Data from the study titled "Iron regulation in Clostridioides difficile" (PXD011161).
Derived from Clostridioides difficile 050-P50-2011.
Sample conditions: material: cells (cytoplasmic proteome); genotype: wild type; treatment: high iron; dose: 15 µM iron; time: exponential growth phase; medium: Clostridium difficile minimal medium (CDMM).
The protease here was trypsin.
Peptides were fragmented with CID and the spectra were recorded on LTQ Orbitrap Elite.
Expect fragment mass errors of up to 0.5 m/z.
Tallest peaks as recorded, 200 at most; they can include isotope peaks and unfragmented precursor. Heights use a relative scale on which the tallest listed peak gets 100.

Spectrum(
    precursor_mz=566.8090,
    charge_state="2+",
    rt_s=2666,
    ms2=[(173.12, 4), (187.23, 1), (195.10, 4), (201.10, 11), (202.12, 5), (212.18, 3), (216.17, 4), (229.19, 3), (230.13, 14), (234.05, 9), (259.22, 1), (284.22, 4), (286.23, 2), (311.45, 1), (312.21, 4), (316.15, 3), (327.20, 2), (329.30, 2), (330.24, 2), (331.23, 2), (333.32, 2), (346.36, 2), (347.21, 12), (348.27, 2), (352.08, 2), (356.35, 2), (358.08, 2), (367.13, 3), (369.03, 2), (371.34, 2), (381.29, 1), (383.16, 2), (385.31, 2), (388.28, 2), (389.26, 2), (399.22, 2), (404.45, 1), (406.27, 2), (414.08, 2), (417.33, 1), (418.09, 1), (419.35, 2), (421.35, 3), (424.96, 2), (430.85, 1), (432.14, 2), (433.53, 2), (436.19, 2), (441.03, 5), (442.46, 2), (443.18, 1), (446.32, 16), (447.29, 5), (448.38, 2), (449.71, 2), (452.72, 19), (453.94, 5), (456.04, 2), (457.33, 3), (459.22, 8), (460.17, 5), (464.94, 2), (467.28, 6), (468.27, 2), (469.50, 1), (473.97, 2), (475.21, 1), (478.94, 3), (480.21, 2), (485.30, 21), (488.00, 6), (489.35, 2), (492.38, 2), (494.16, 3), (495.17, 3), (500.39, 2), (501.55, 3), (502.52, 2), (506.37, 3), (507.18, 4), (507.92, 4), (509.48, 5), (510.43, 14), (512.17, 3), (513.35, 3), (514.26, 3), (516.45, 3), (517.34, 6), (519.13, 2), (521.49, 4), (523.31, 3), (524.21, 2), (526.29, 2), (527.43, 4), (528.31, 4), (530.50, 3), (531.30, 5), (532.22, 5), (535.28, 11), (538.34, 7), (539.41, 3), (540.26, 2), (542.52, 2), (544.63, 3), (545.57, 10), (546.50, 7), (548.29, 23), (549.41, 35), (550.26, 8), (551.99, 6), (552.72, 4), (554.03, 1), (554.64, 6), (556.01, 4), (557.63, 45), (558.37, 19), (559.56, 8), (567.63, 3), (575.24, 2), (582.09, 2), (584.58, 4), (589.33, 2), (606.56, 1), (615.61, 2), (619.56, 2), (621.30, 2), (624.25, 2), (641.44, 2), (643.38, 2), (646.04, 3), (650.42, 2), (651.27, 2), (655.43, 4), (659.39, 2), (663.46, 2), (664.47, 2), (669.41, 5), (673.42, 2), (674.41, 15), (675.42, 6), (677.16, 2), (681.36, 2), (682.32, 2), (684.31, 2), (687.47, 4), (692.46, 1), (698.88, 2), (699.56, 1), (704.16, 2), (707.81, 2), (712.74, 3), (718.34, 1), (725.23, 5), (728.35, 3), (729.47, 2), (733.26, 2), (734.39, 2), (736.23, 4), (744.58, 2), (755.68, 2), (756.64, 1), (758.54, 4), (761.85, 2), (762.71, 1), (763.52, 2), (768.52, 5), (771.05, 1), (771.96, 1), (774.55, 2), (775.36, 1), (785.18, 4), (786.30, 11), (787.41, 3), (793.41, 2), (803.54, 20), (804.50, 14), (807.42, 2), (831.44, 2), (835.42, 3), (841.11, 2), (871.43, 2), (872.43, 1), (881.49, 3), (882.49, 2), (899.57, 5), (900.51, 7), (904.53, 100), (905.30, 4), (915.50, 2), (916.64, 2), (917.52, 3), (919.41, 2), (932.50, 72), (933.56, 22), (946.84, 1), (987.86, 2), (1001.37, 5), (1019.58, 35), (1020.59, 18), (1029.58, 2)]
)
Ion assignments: 234.05 -> y2, 347.21 -> y3, 446.32 -> y4, 674.41 -> y6, 803.54 -> y7, 932.50 -> y8, 1019.58 -> y9, 510.43 -> y9++, 201.10 -> b2, 459.22 -> b4, 786.30 -> b7, 899.57 -> b8, 216.17 -> y2-H2O, 312.21 -> b3-H2O, 881.49 -> b8-H2O, 173.12 -> a2, 557.63 -> p-H2O++, 447.29 -> y4 13C, 675.42 -> y6 13C, 787.41 -> b7 13C, 933.56 -> y8 13C, 1020.59 -> y9 13C
Best match: ISEEDIVISK
Conf.: almost certain
PTMs: none
Formula: C49H85N11O19
Theoretical neutral mass: 1131.6023 Da
Error: +1.0 ppm
Stretches of unproven order: D5-I6, S9-K10